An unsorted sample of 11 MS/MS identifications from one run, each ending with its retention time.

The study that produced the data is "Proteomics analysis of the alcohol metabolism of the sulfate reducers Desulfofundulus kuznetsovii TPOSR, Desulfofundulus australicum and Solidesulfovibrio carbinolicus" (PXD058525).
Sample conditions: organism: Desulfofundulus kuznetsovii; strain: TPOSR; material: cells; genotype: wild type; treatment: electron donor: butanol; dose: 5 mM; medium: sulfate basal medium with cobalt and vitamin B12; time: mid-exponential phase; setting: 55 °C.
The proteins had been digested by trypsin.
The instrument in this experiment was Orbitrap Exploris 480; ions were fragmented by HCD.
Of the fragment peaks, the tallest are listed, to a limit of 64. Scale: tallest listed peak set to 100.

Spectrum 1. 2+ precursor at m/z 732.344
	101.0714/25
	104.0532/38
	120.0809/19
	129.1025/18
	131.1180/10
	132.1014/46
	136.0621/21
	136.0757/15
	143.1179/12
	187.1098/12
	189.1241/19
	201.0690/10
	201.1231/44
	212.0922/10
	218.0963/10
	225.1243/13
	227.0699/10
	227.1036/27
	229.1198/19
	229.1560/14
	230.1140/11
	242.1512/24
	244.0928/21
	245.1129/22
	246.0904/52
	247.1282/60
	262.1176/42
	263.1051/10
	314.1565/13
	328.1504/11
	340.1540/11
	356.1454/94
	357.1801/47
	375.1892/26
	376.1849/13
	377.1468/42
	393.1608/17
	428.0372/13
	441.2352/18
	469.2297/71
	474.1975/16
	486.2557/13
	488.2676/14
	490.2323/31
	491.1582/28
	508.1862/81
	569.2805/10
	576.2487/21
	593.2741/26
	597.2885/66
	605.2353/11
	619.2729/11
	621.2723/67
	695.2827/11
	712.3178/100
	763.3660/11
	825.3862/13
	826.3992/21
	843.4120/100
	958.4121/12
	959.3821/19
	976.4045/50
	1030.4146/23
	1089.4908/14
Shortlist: {"MNFDLPEELQDI": "99%"}
Ion assignments:
101.0714 → imm(Q)
104.0532 → imm(M)
120.0809 → imm(F)
132.1014 → y1
218.0963 → a2
227.1036 → int. PE
229.1198 → y2-H2O
242.1512 → int. LQ
244.0928 → int. QD
246.0904 → b2
247.1282 → y2
262.1176 → int. NF
356.1454 → int. PEE
357.1801 → y3-H2O
375.1892 → y3
376.1849 → int. FDL
377.1468 → int. NFD
393.1608 → b3
469.2297 → int. LPEE
488.2676 → y4
490.2323 → int. NFDL
491.1582 → b4-NH3
508.1862 → b4
593.2741 → a5
597.2885 → int. PEELQ
621.2723 → b5
712.3178 → int. PEELQD
825.3862 → y7-H2O
843.4120 → y7
958.4121 → b8-H2O
959.3821 → b8-NH3
976.4045 → b8
1089.4908 → b9
RT: 47.5 min

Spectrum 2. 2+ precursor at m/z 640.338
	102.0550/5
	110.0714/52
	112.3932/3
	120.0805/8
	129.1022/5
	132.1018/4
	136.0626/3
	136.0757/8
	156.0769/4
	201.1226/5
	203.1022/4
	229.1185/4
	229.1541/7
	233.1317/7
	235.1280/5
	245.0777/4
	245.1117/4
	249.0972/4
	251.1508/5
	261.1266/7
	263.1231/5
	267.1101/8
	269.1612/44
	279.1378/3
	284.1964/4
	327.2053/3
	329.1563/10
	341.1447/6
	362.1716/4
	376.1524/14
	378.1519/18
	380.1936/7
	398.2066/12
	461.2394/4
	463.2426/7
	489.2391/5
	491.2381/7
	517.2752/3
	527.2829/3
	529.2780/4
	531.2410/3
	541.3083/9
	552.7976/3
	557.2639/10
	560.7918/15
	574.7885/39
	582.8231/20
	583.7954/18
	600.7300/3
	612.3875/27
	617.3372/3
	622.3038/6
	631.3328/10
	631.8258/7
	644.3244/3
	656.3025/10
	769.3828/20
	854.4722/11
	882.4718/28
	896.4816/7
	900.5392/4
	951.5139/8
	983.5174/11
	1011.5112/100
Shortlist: {"DGRPTEIIEHL": "99%"}
Ion assignments:
102.0550 → imm(E)
110.0714 → imm(H)
132.1018 → y1
249.0972 → int. EH-H2O
251.1508 → y2-H2O
267.1101 → int. EH
269.1612 → y2
329.1563 → b3
380.1936 → y3-H2O
398.2066 → y3
574.7885 → b10^2+
582.8231 → y10^2+
631.3328 → precursor-H2O^2+
631.8258 → precursor-NH3^2+
656.3025 → b6
769.3828 → b7
854.4722 → y7
882.4718 → b8
951.5139 → y8
983.5174 → a9
1011.5112 → b9
RT: 24.3 min

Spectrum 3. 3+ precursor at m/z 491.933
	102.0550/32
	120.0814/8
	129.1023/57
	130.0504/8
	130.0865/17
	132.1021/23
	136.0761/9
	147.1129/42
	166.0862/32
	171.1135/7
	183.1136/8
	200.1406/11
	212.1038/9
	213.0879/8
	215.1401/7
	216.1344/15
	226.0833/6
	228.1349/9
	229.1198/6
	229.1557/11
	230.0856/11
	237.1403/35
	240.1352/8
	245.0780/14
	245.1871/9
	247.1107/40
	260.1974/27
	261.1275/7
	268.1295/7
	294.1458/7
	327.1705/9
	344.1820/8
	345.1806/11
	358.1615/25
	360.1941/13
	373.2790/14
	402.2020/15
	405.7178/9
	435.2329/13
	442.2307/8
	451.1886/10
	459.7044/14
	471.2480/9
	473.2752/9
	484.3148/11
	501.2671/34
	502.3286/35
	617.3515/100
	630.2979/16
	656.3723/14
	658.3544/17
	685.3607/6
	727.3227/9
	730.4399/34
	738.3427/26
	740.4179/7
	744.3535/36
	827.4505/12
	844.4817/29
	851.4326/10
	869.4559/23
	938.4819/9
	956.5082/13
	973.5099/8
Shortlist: {"SKEGVENLDEIIK": "99%"}
Ion assignments:
102.0550 → imm(E)
129.1023 → y1-H2O
130.0865 → y1-NH3
147.1129 → y1
200.1406 → int. NL-CO
216.1344 → b2
228.1349 → int. NL
229.1198 → int. VE
245.0780 → int. DE
260.1974 → y2
327.1705 → b3-H2O
345.1806 → b3
358.1615 → int. LDE
373.2790 → y3
402.2020 → b4
471.2480 → int. LDEI
473.2752 → a5
484.3148 → y4-H2O
501.2671 → b5
502.3286 → y4
617.3515 → y5
630.2979 → b6
685.3607 → y12-NH3^2+
727.3227 → b7-NH3
730.4399 → y6
744.3535 → b7
827.4505 → y7-NH3
844.4817 → y7
956.5082 → y8-NH3
973.5099 → y8
RT: 21.7 min

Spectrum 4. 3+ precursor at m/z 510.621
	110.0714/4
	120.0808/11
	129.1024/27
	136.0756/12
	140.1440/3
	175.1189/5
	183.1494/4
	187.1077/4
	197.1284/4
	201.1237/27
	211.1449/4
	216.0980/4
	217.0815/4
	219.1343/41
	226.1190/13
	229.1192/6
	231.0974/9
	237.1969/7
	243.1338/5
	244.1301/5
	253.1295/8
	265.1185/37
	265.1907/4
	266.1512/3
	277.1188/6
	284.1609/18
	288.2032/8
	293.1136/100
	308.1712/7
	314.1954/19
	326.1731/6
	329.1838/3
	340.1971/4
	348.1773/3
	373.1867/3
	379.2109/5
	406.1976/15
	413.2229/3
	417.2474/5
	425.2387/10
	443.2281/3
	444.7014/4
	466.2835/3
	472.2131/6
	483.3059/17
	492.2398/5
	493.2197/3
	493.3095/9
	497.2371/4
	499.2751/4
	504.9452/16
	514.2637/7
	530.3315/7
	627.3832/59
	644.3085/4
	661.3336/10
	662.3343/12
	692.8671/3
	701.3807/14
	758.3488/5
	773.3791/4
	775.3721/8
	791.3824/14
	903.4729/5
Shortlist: {"KGEQAFNKPIELR": "99%"}
Ion assignments:
120.0808 → imm(F)
175.1189 → y1
288.2032 → y2
314.1954 → y5^2+
340.1971 → int. NKP
417.2474 → y3
443.2281 → b4
497.2371 → b5-NH3
504.9452 → precursor-NH3^3+
514.2637 → b5
530.3315 → y4
627.3832 → y5
644.3085 → b6-NH3
661.3336 → b6
692.8671 → y12-NH3^2+
701.3807 → y12^2+
758.3488 → b7-NH3
775.3721 → b7
903.4729 → b8
RT: 12.1 min

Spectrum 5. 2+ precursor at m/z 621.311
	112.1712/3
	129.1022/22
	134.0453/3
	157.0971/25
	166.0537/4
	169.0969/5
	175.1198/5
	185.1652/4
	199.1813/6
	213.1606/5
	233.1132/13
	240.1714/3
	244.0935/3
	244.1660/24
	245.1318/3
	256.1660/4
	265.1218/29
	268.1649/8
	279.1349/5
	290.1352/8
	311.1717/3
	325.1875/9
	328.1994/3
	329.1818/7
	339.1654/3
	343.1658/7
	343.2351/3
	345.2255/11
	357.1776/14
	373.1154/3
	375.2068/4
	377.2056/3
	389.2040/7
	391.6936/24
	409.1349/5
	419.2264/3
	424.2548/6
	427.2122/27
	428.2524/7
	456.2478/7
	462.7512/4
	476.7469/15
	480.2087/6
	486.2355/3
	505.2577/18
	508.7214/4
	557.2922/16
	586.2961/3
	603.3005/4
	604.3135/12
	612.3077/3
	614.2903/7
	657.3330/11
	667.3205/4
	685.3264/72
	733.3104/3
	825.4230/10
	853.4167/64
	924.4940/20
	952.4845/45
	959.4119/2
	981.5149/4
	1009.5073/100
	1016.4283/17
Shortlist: {"RAEEAGAPAVGVD": "99%"}
Ion assignments:
129.1022 → int. VG-CO
134.0453 → y1
157.0971 → int. VG
169.0969 → int. AP
233.1132 → y2
256.1660 → int. VGV
268.1649 → int. PAV
290.1352 → y3
325.1875 → int. PAVG
343.1658 → b7^2+
389.2040 → y4
391.6936 → b8^2+
424.2548 → int. PAVGV
427.2122 → b9^2+
476.7469 → b10^2+
486.2355 → b4
505.2577 → b11^2+
557.2922 → y6
586.2961 → a6
612.3077 → precursor-H2O^2+
614.2903 → b6
657.3330 → a7
667.3205 → b7-H2O
685.3264 → b7
825.4230 → a9
853.4167 → b9
924.4940 → a10
952.4845 → b10
981.5149 → a11
1009.5073 → b11
RT: 10.0 min

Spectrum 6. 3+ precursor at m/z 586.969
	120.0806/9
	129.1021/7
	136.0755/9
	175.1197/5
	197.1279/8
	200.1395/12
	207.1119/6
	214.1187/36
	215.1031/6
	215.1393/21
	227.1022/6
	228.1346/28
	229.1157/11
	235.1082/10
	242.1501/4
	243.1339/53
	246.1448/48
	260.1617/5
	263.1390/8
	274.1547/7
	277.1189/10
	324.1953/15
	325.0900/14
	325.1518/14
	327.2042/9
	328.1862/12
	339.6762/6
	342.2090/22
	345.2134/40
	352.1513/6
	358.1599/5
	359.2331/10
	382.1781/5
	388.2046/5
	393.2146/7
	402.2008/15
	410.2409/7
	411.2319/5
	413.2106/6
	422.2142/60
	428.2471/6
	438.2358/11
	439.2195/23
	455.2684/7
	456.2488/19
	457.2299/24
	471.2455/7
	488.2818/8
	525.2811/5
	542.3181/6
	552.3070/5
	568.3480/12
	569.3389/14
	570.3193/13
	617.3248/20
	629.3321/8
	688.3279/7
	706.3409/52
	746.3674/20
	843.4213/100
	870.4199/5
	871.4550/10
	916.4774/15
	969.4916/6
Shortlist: {"GKLEDYPLPEEELAR": "99%"}
Ion assignments:
136.0755 → imm(Y)
175.1197 → y1
263.1390 → b5-H2O^2+
358.1599 → int. LED
402.2008 → b7^2+
410.2409 → b4-H2O
413.2106 → y7-H2O^2+
422.2142 → y7^2+
428.2471 → b4
488.2818 → y4
617.3248 → y5
688.3279 → b6-H2O
706.3409 → b6
746.3674 → y6
843.4213 → y7
916.4774 → b8
RT: 23.6 min

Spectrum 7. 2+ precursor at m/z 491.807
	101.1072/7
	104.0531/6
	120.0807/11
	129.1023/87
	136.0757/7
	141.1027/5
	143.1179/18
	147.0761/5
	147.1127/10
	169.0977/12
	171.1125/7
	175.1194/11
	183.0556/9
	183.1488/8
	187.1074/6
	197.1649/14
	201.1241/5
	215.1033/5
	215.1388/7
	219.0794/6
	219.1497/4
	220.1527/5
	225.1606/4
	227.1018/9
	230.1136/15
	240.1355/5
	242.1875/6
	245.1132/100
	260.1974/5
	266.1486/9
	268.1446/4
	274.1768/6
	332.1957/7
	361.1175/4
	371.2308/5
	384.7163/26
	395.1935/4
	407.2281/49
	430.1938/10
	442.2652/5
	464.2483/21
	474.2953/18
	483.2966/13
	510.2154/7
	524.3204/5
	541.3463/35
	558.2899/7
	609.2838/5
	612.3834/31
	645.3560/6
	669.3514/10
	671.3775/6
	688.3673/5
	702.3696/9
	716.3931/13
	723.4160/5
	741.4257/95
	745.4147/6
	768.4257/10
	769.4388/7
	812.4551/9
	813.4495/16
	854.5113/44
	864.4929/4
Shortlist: {"KIEAPGLVR": "99%"}
Ion assignments:
101.1072 → a1
175.1194 → y1
225.1606 → b2-NH3
242.1875 → b2
371.2308 → b3
442.2652 → b4
483.2966 → precursor-NH3^2+
524.3204 → y5-NH3
541.3463 → y5
612.3834 → y6
723.4160 → y7-H2O
741.4257 → y7
854.5113 → y8
RT: 11.1 min

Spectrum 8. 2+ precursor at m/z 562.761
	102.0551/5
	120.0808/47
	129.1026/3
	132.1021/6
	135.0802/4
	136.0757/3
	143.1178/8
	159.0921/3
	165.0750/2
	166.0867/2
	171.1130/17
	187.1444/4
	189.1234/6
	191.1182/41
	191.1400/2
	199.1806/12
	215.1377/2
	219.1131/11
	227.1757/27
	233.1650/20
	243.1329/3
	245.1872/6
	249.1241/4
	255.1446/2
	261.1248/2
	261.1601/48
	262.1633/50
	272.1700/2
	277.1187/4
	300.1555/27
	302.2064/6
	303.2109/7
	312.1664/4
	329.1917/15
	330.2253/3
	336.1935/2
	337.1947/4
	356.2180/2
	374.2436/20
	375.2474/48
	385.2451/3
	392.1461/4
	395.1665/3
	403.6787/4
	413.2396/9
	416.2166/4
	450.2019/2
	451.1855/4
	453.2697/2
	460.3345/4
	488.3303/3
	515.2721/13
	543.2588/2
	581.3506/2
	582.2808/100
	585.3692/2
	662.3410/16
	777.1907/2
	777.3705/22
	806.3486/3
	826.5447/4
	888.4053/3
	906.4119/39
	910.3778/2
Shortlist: {"AFEDFWGPR": "99%"}
Ion assignments:
102.0551 → imm(E)
120.0808 → imm(F)
159.0921 → imm(W)
191.1182 → a2
219.1131 → b2
255.1446 → y2-NH3
272.1700 → y2
312.1664 → y3-NH3
329.1917 → y3
392.1461 → int. FED
515.2721 → y4
662.3410 → y5
777.3705 → y6
888.4053 → y7-H2O
906.4119 → y7
RT: 32.6 min

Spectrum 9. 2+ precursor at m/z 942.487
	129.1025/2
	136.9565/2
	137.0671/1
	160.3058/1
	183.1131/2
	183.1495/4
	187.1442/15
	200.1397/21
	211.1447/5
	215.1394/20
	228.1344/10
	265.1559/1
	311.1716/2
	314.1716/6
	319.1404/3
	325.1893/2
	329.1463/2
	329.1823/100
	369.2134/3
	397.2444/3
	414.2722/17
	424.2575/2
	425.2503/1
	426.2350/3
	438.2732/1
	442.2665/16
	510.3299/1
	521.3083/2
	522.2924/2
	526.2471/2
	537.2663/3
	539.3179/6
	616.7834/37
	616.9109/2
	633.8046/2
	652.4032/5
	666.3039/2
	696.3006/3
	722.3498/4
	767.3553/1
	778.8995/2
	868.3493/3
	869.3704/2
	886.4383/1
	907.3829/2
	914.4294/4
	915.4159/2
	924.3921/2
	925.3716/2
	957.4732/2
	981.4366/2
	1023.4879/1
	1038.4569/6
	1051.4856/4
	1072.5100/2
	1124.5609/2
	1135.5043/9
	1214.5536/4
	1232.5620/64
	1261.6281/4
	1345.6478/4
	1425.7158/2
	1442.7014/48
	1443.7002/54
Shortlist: {"TINIPLPPGLGDETFHY": "99%"}
Ion assignments:
183.1495 → int. IP-CO
187.1442 → a2
200.1397 → int. IN-CO
211.1447 → int. IP
215.1394 → b2
228.1344 → int. IN
311.1716 → b3-H2O
319.1404 → y2
325.1893 → int. NIP
329.1823 → b3
414.2722 → a4
424.2575 → b4-H2O
438.2732 → int. INIP
442.2665 → b4
521.3083 → b5-H2O
522.2924 → b5-NH3
537.2663 → int. PPGLGD
539.3179 → b5
616.7834 → y11^2+
652.4032 → b6
696.3006 → y5
868.3493 → y7
981.4366 → y8
1038.4569 → y9
1135.5043 → y10
1214.5536 → y11-H2O
1232.5620 → y11
1345.6478 → y12
1442.7014 → y13
1443.7002 → y13 isotope
RT: 42.1 min

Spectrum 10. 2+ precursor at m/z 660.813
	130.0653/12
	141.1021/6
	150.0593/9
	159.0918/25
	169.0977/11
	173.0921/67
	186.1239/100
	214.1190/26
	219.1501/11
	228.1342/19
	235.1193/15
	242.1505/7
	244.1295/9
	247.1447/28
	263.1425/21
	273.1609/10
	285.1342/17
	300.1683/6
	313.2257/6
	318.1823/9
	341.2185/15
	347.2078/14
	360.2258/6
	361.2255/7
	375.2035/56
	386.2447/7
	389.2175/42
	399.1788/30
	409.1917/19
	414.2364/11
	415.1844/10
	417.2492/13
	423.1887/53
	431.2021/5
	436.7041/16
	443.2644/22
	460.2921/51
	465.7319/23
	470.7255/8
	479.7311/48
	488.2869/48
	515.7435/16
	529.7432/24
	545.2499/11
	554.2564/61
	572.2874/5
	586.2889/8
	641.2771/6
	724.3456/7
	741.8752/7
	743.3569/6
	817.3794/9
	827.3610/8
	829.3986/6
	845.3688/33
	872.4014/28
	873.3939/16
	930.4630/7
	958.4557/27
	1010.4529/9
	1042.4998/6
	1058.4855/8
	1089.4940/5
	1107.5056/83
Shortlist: {"NVPHTGHEWLM": "99%"}
Ion assignments:
150.0593 → y1
159.0918 → imm(W)
186.1239 → a2
214.1190 → b2
263.1425 → y2
431.2021 → b4-NH3
436.7041 → b8^2+
529.7432 → b9^2+
545.2499 → y9-H2O^2+
554.2564 → y9^2+
586.2889 → b10^2+
743.3569 → b7
872.4014 → b8
873.3939 → y7
1010.4529 → y8
1058.4855 → b9
1089.4940 → y9-H2O
1107.5056 → y9
RT: 20.2 min

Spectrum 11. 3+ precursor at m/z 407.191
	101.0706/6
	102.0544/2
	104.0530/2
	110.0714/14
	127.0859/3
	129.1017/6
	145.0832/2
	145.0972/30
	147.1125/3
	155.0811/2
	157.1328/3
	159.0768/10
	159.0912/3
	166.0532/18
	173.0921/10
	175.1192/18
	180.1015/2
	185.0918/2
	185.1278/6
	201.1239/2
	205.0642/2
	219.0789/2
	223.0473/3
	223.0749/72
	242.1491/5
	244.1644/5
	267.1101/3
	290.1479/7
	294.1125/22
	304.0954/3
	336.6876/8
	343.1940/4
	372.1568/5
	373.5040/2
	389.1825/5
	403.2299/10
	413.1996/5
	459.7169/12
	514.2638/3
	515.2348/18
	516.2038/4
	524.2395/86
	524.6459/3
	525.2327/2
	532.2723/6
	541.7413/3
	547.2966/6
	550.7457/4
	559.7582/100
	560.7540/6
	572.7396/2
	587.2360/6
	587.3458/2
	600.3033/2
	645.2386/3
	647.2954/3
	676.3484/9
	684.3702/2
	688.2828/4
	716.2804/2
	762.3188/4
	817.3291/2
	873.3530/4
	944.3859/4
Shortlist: {"TAERDN[Deamidated]EIDR": "99%"}
Ion assignments:
102.0544 → imm(E)
145.0972 → a2
155.0811 → b2-H2O
173.0921 → b2
175.1192 → y1
290.1479 → y2
373.5040 → y9^3+
403.2299 → y3
459.7169 → y7^2+
514.2638 → y4-H2O
515.2348 → y8-H2O^2+
516.2038 → int. ERDN[Deamidated]
524.2395 → y8^2+
532.2723 → y4
550.7457 → y9-H2O^2+
559.7582 → y9^2+
647.2954 → y5
688.2828 → b6
762.3188 → y6
817.3291 → b7
RT: 6.2 min